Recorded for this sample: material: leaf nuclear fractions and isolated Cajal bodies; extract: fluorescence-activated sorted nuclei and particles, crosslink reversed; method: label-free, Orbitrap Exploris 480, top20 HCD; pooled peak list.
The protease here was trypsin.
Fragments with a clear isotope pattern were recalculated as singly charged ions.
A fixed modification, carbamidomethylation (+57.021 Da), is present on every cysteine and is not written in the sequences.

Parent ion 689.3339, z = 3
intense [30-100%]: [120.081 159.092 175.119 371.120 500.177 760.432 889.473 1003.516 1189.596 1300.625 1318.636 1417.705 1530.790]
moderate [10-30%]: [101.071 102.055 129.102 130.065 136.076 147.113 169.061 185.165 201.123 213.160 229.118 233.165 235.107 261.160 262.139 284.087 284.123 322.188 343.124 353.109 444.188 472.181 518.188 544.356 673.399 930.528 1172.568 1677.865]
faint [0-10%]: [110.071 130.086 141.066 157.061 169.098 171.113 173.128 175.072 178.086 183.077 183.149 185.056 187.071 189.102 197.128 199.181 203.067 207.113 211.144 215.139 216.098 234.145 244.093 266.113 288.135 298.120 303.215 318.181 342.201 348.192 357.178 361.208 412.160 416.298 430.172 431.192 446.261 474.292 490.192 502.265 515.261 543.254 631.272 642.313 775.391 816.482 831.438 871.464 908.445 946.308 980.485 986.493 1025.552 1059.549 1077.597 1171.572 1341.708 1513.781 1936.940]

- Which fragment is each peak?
  y_1 +R = 175.119 | y_2 +K = 303.215 | y_3 +I = 416.298 | y_5 +GA = 544.356 | y_6 +E = 673.399 | y_7 +S = 760.432 | y_8 +E = 889.473 | y_9 +N = 1003.516 | y_9²⁺ = 502.265 | y_10 +W = 1189.596 | y_11 +E = 1318.636 | y_12 +V = 1417.705 | y_13 +L = 1530.790 | y_14 +F = 1677.865 | y_17 +GDS = 1936.940 | b_2 +EG = 187.071 | y_8-H2O = 871.464 | y_9-NH3 = 986.493 | y_10-NH3 = 1172.568 | y_11-H2O = 1300.625 | b_2-H2O = 169.061 | b_3-H2O = 284.087 | b_4-H2O = 371.120 | b_5-H2O = 518.188 | b_6-H2O = 631.272 | a_1 = 102.055 | internal DS-CO = 175.072 | internal DS-H2O = 185.056 | internal LV-CO = 185.165 | internal VE-CO = 201.123 | internal DS = 203.067 | internal SF-CO = 207.113 | internal LV = 213.160 | internal NE-CO = 216.098 | internal VE = 229.118 | internal FL-CO = 233.165 | internal SF = 235.107 | internal NE = 244.093 | internal FL = 261.160 | internal LVE = 342.201 | internal SFL = 348.192 | internal EWN-H2O = 412.160 | internal EWN = 430.172 | immonium F = 120.081 | immonium W = 159.092

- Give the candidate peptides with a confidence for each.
  EGDSFLVEWNESEGAIKR (0.99)

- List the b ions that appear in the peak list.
  b2.

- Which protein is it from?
  Topless-related protein 3-like isoform X1 (LOC104218047, A0A1U7VWG1, Nicotiana sylvestris), residues 564 to 581 (not unique: other genes encoding it, 4).